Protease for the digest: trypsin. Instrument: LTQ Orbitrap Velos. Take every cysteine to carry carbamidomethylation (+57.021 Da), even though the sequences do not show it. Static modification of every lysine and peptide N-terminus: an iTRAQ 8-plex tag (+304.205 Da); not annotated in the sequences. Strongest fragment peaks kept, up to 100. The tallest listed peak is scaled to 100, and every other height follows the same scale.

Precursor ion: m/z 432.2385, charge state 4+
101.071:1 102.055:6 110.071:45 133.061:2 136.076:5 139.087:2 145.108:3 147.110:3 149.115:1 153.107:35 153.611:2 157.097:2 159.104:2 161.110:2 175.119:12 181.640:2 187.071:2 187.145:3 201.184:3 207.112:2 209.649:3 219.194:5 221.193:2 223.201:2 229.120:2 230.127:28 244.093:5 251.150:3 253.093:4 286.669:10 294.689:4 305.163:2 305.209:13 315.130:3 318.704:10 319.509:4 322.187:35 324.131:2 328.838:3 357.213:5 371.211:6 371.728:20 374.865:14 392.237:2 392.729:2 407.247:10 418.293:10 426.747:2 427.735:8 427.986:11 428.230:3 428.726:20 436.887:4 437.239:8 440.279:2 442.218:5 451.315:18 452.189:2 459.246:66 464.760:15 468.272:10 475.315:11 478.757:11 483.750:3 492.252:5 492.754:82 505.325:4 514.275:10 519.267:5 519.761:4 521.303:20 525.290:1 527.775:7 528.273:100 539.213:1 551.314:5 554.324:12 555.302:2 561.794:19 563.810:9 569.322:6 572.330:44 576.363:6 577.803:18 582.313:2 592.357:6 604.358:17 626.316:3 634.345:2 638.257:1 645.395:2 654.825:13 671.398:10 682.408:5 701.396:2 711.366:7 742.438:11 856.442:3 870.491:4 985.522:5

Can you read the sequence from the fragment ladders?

Precursor: m/z 432.2385; charge: 4+; neutral mass: 1724.925 Da.

Beginning at water plus a proton (19.018), read the y ions from the C-terminus:
y1 175.119: +156.101 = R
y2 322.187: +147.068 = F
y3 459.246: +137.059 = H
y4 572.330: +113.084 = L/I
y5 671.398: +99.068 = V
y6 742.438: +71.040 = A
y7 870.491: +128.053 = Q
y8 985.522: +115.031 = D
Remainder from the last y ion to MH+: 740.41 = a gap that this step does not resolve

Beginning at a proton (1.007), read the b ions from the N-terminus:
b1 418.293: +417.286 = L/I with the terminal +304.21
b2 475.315: +57.022 = G
b3 604.358: +129.043 = E
b5 856.442: +252.084 = a gap that may be D + H (this step gives no order)

Between the cleavages of b 604.358 and y 985.522, by the precursor mass: 137.06 = H

LGEHDQAVLHFR is the matched peptide, and its calculated mass is 1724.927 Da. Note that the steps do not separate L from I.

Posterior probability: 0.99
Ion assignments:
  175.119 y1
  322.187 y2
  459.246 y3
  230.127 y3(2+)
  572.330 y4
  286.669 y4(2+)
  671.398 y5
  742.438 y6
  371.728 y6(2+)
  870.491 y7
  985.522 y8
  561.794 y9(2+)
  374.865 y9(3+)
  626.316 y10(2+)
  654.825 y11(2+)
  436.887 y11(3+)
  418.293 b1
  475.315 b2
  604.358 b3
  371.211 b4(2+)
  856.442 b5
  428.726 b5(2+)
  492.754 b6(2+)
  528.273 b7(2+)
  577.803 b8(2+)
  634.345 b9(2+)
  305.163 y2-NH3
  442.218 y3-NH3
  555.302 y4-NH3
  483.750 b6-H2O(2+)
  519.267 b7-H2O(2+)
  519.761 b7-NH3(2+)
  576.363 a3
  427.735 precursor-H2O(4+)
  427.986 precursor-NH3(4+)
  187.071 internal GE
  244.093 internal DQ
  251.150 internal LH
  253.093 internal HD
  315.130 internal DQA
  324.131 internal GEH
  452.189 internal HDQA
  101.071 imm(Q)
  102.055 imm(E)
  110.071 imm(H)